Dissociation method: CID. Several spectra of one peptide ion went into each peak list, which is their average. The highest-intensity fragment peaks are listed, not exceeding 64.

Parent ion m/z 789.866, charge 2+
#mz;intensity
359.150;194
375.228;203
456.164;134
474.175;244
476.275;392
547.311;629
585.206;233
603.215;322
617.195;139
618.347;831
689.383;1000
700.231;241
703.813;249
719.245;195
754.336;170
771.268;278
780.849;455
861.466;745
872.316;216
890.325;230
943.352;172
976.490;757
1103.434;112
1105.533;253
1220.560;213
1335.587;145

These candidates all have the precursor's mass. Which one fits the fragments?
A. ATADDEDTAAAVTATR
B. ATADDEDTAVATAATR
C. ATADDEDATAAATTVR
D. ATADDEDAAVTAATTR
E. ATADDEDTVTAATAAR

(C)

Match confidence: 99%
Peak annotations: b4 (359.150), y3 (375.228), b5-18 (456.164), b5 (474.175), y4 (476.275), y5 (547.311), b6-18 (585.206), b6 (603.215), y6 (618.347), y7 (689.383), b7-18 (700.231), y14^2 (703.813), y15^2 (754.336), b8-18 (771.268), parent-18^2 (780.849), y9 (861.466), b9-18 (872.316), b9 (890.325), b10-18 (943.352), y10 (976.490), b12 (1103.434), y11 (1105.533), y12 (1220.560), y13 (1335.587)